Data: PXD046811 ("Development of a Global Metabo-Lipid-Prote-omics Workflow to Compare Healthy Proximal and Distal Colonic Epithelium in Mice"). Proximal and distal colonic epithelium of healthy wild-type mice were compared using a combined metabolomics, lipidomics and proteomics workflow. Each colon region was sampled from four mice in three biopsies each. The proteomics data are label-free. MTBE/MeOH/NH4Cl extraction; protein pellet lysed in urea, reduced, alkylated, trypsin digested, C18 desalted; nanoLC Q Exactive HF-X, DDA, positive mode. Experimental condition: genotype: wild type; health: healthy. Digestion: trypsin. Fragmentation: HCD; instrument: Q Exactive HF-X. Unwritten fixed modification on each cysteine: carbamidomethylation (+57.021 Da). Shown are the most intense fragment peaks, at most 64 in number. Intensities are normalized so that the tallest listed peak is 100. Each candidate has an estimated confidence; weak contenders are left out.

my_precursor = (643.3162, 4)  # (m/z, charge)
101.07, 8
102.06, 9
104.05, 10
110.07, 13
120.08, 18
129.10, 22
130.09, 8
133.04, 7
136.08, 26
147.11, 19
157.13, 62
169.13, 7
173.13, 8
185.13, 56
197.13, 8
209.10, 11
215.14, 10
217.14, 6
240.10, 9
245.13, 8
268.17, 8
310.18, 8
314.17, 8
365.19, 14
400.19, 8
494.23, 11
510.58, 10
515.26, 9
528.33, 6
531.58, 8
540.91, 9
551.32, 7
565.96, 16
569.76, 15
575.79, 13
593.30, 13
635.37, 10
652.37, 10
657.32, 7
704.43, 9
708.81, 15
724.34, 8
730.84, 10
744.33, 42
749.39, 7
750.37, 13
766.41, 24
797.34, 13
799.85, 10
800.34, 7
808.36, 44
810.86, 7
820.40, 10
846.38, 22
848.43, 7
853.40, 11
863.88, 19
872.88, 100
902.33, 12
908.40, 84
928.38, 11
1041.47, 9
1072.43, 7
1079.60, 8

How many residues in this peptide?
A total of 20 residues.

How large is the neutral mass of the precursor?
2569.236 Da, which is the difference m/z − 1.00728 multiplied by 4.

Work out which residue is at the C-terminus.
Residue: lysine (K).

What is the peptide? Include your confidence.
#1 KKQHQTMMHYFCALNTLQYK | very strong

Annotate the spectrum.
mz,ion
147.11,y1 +K
310.18,y2 +Y
551.32,y4 +LQ
652.37,y5 +T
766.41,y6 +N
129.10,b2^2 +KK
575.79,b9^2
657.32,b10^2 +Y
810.86,b12^2 +FC
540.91,b12^3
846.38,b13^2 +A
130.09,y1-17
749.39,y6-17
101.07,imm Q
104.05,imm M
110.07,imm H
120.08,imm F
133.04,imm C(cam)
136.08,imm Y
Likely co-fragmented peptide: LAEQAERYDEMVESMK, charge 3, m/z 643.63; its peaks: b2 185.13, b3 314.17, y3 365.19, y4 494.23, y5 593.30, y6 724.34